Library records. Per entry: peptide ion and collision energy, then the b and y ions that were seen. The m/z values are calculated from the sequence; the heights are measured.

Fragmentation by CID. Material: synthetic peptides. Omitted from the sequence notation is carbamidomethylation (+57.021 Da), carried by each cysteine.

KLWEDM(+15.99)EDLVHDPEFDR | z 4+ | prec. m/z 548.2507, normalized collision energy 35
175.119 2 y1
219.111 2 y3²⁺
242.186 10 b2
279.158 1 b4²⁺
290.146 3 y2
305.803 1 y7³⁺
332.158 6 y5²⁺
336.671 2 b5²⁺
376.521 3 y9³⁺
410.189 32 b6²⁺
414.863 5 y10³⁺
428.266 19 b3
437.214 20 y3
457.877 2 y11³⁺
458.201 22 y7²⁺
471.555 1 b11³⁺
474.710 26 b7²⁺
506.889 20 y12³⁺
507.736 66 y8²⁺
532.224 100 b8²⁺
542.249 7 b13³⁺
557.308 14 b4
564.278 75 y9²⁺
566.257 5 y4
585.263 4 b14³⁺
588.766 30 b9²⁺
621.791 99 y10²⁺
634.286 2 b15³⁺
638.300 5 b10²⁺
650.272 32 y15³⁺
663.310 9 y5
672.335 18 b5
672.628 18 b16³⁺
686.312 71 y11²⁺
759.830 4 y12²⁺
764.343 7 b12²⁺
778.337 3 y6
812.869 2 b13²⁺
817.344 2 y13²⁺
819.371 8 b6
877.391 8 b14²⁺
881.865 1 y14²⁺
915.396 1 y7
948.413 3 b7
1031.447 1 y16²⁺
1063.440 5 b8
1176.524 1 b9

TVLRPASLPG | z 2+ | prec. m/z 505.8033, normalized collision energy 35
173.092 34 y2
201.123 4 b2
284.184 1 b5²⁺
286.176 3 y3
314.207 1 b3
349.203 1 y7²⁺
363.219 1 b7²⁺
373.208 1 y4
405.745 1 y8²⁺
419.761 6 b8²⁺
444.245 1 y5
455.279 1 y9²⁺
468.287 14 b9²⁺
470.309 5 b4
541.298 4 y6
567.361 1 b5
638.398 2 b6
697.399 2 y7
725.430 5 b7
810.483 15 y8
838.515 100 b8
909.552 1 y9

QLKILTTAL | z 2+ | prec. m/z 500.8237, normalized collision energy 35
203.139 16 y2
242.150 6 b2
242.168 6 b4²⁺
298.710 1 b5²⁺
304.187 15 y3
349.234 1 b6²⁺
370.245 3 b3
380.252 1 y7²⁺
399.758 8 b7²⁺
405.234 25 y4
435.276 100 b8²⁺
483.329 35 b4
518.318 4 y5
596.413 13 b5
631.403 4 y6
697.461 10 b6
759.497 12 y7
798.508 12 b7
869.545 12 b8
872.582 1 y8

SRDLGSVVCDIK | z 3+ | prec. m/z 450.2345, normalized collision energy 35
147.113 4 y1
180.087 1 b3²⁺
188.116 1 y3²⁺
236.629 1 b4²⁺
244.140 1 b2
260.197 28 y2
265.140 1 b5²⁺
268.131 7 y4²⁺
308.656 6 b6²⁺
317.665 46 y5²⁺
358.190 35 b7²⁺
359.167 19 b3
367.199 17 y6²⁺
375.224 10 y3
407.725 56 b8²⁺
410.715 8 y7²⁺
439.226 3 y8²⁺
472.251 4 b4
487.740 5 b9²⁺
495.768 1 y9²⁺
529.273 7 b5
535.254 81 y4
545.253 11 b10²⁺
553.282 6 y10²⁺
601.795 13 b11²⁺
616.305 18 b6
631.332 1 y11²⁺
634.323 100 y5
715.373 27 b7
733.391 5 y6
814.442 2 b8
820.423 1 y7
877.445 1 y8
974.472 1 b9
990.529 1 y9
1089.499 1 b10

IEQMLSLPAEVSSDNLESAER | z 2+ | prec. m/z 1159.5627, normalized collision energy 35
371.193 2 b3
375.199 1 y3
462.231 3 y4
502.233 2 b4
554.249 2 y10²⁺
591.273 2 y5
615.317 3 b5
668.305 1 y12²⁺
702.349 4 b6
704.357 2 y6
752.350 2 y14²⁺
808.892 1 y15²⁺
815.433 9 b7
818.400 3 y7
852.408 1 y16²⁺
908.950 1 y17²⁺
912.486 1 b8
933.427 2 y8
974.470 1 y18²⁺
983.523 1 b9
1020.459 6 y9
1038.499 3 y19²⁺
1103.021 1 y20²⁺
1107.491 18 y10
1112.566 1 b10
1206.560 8 y11
1211.634 1 b11
1298.666 1 b12
1335.602 5 y12
1385.698 1 b13
1406.639 2 y13
1500.725 1 b14
1503.692 100 y14
1614.768 1 b15
1616.776 9 y15
1703.808 10 y16
1727.852 1 b16
1816.892 2 y17
1856.895 1 b17
1943.927 1 b18
1947.933 1 y18

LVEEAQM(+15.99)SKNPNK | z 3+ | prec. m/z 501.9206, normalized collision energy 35
147.113 1 y1
213.160 8 b2
261.156 1 y2
300.677 1 y5²⁺
342.202 1 b3
344.193 1 y6²⁺
358.208 1 y3
417.711 1 y7²⁺
471.245 1 b4
472.251 1 y4
481.740 1 y8²⁺
517.258 3 y9²⁺
542.282 1 b5
573.777 1 b10²⁺
581.780 7 y10²⁺
622.303 1 b11²⁺
646.301 100 y11²⁺
670.341 1 b6
679.324 1 b12²⁺
687.378 1 y6
695.835 6 y12²⁺
904.408 1 b8
1032.503 1 b9
1033.510 1 y9
1146.546 1 b10

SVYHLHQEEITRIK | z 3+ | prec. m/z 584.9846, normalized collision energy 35
187.108 7 b2
244.119 5 b4²⁺
259.176 2 y4²⁺
260.197 4 y2
315.719 4 y5²⁺
350.171 4 b3
369.190 6 b6²⁺
380.240 6 y6²⁺
416.298 12 y3
433.219 17 b7²⁺
444.761 4 y7²⁺
487.230 15 b4
497.741 29 b8²⁺
508.790 22 y8²⁺
517.346 35 y4
562.262 61 b9²⁺
577.320 23 y9²⁺
600.314 19 b5
618.804 5 b10²⁺
630.430 19 y5
633.862 53 y10²⁺
669.328 4 b11²⁺
702.391 70 y11²⁺
737.373 26 b6
747.378 14 b12²⁺
759.472 24 y6
783.923 100 y12²⁺
803.920 20 b13²⁺
833.457 6 y13²⁺
865.432 8 b7
888.515 15 y7
994.474 4 b8
1016.573 5 y8
1123.517 2 b9
1153.632 2 y9
1266.716 1 y10

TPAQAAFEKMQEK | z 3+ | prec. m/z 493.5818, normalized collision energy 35
147.113 1 y1
199.108 8 b2
202.611 1 y3²⁺
268.131 1 y4²⁺
270.145 2 b3
276.155 1 y2
332.178 2 y5²⁺
398.203 3 b4
404.214 2 y3
469.241 3 b5
470.234 5 y7²⁺
472.745 5 b9²⁺
505.752 4 y8²⁺
535.254 6 y4
538.266 2 b10²⁺
540.278 2 b6
541.271 20 y9²⁺
602.295 2 b11²⁺
605.300 23 y10²⁺
640.819 100 y11²⁺
663.349 4 y5
666.816 2 b12²⁺
687.346 2 b7
689.345 39 y12²⁺
792.392 2 y6
816.389 2 b8
939.460 1 y7
944.484 1 b9
1010.498 1 y8
1075.524 1 b10
1081.535 1 y9

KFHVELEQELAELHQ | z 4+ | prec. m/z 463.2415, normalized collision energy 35
142.571 1 y2²⁺
147.076 1 y1
199.113 1 y3²⁺
252.146 1 b6³⁺
263.635 1 y4²⁺
276.171 1 b2
284.135 2 y2
295.161 1 b7³⁺
299.153 12 y5²⁺
321.174 1 b5²⁺
337.847 1 b8³⁺
355.695 10 y6²⁺
377.716 1 b6²⁺
380.861 20 b9³⁺
397.219 16 y3
413.230 5 b3
418.556 53 b10³⁺
420.217 2 y7²⁺
442.235 41 b11³⁺
442.237 41 b7²⁺
484.246 1 y8²⁺
485.249 7 b12³⁺
506.267 9 b8²⁺
512.298 1 b4
522.944 1 b13³⁺
526.262 31 y4
548.767 1 y9²⁺
568.630 7 b14³⁺
570.788 100 b9²⁺
574.621 1 y14³⁺
597.299 73 y5
605.309 1 y10²⁺
627.330 52 b10²⁺
641.341 1 b5
662.848 6 b11²⁺
669.830 1 y11²⁺
710.383 6 y6
719.365 1 y12²⁺
727.370 3 b12²⁺
754.425 1 b6
839.426 1 y7
861.428 1 y14²⁺
883.467 1 b7
967.484 1 y8
1011.526 1 b8
1140.568 1 b9

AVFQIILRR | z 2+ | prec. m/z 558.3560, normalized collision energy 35
171.113 8 b2
175.119 52 y1
279.198 3 y4²⁺
318.181 15 b3
331.220 8 y2
335.740 13 y5²⁺
399.769 19 y6²⁺
444.304 20 y3
446.240 24 b4
471.300 5 b8²⁺
473.303 85 y7²⁺
522.837 22 y8²⁺
670.472 24 y5
672.408 15 b6
785.492 7 b7
798.531 13 y6
941.593 100 b8
945.599 6 y7
1044.668 1 y8

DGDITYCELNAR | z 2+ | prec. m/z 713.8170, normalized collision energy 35
246.156 6 y2
288.083 23 b3
360.199 22 y3
401.167 14 b4
463.213 1 y7²⁺
473.283 13 y4
502.214 19 b5
513.737 3 y8²⁺
570.279 12 y9²⁺
602.326 16 y5
627.793 3 y10²⁺
656.304 1 y11²⁺
665.278 17 b6
762.356 61 y6
825.308 7 b7
925.420 65 y7
954.351 6 b8
1026.467 100 y8
1067.435 14 b9
1139.551 4 y9
1181.478 7 b10
1252.515 5 b11
1254.578 1 y10

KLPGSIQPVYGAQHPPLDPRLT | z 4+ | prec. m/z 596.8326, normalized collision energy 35
170.123 1 b3²⁺
195.129 1 y3²⁺
198.634 1 b4²⁺
233.150 1 y2
242.150 7 b5²⁺
242.186 7 b2
243.655 1 y4²⁺
298.692 2 b6²⁺
301.169 1 y5²⁺
339.239 1 b3
349.198 6 y9³⁺
357.711 1 y6²⁺
389.251 1 y3
391.884 1 y10³⁺
415.563 1 y11³⁺
434.570 1 y12³⁺
454.764 2 y8²⁺
483.293 18 b5
486.303 32 y4
523.293 1 y9²⁺
525.288 1 b15³⁺
557.639 1 b16³⁺
570.824 3 b11²⁺
587.322 1 y10²⁺
595.333 1 b17³⁺
596.377 1 b6
601.330 1 y5
606.343 2 b12²⁺
622.841 4 y11²⁺
633.676 4 b18³⁺
634.679 2 y17³⁺
651.352 39 y12²⁺
663.690 1 y18³⁺
666.027 1 b19³⁺
670.372 1 b13²⁺
682.697 1 y19³⁺
714.414 1 y6
718.060 1 b20³⁺
724.435 41 b7
732.883 100 y13²⁺
738.902 1 b14²⁺
752.743 1 y21³⁺
755.755 1 b21³⁺
782.418 6 y14²⁺
787.428 1 b15²⁺
811.467 1 y7
821.488 1 b8
830.944 74 y15²⁺
892.496 1 b17²⁺
894.973 2 y16²⁺
908.520 1 y8
920.556 7 b9
950.010 1 b18²⁺
951.515 1 y17²⁺
998.536 1 b19²⁺
1045.579 1 y9
1072.068 1 y20²⁺
1076.587 1 b20²⁺
1083.620 1 b10
1140.641 1 b11
1173.637 1 y10
1211.678 1 b12

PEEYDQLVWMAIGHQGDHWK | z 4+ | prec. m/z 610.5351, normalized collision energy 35
227.103 1 b2
235.629 1 y3²⁺
257.458 1 y6³⁺
293.143 1 y4²⁺
303.144 1 y7³⁺
322.151 1 y8³⁺
333.192 1 y2
356.145 1 b3
359.846 1 y9³⁺
383.525 1 y10³⁺
427.205 1 y11³⁺
454.212 1 y7²⁺
470.251 1 y3
482.723 4 y8²⁺
489.231 22 y12³⁺
519.209 1 b4
522.254 14 y13³⁺
539.265 8 y9²⁺
559.949 3 y14³⁺
574.783 25 y10²⁺
585.278 1 y4
602.635 1 y15³⁺
634.235 3 b5
640.304 15 y11²⁺
640.977 14 y16³⁺
642.299 1 y5
695.332 1 y17³⁺
733.343 100 y12²⁺
738.346 1 y18³⁺
762.294 16 b6
765.009 1 b19³⁺
770.358 1 y6
781.360 1 y19³⁺
782.878 32 y13²⁺
839.420 6 y14²⁺
875.378 22 b7
899.417 1 b15²⁺
903.449 1 y15²⁺
907.417 1 y7
927.928 1 b16²⁺
964.438 1 y8
974.447 10 b8
1042.494 1 y17²⁺
1053.971 1 b18²⁺
1077.522 1 y9
1148.560 1 y10
1160.526 2 b9
1291.566 1 b10
1362.604 1 b11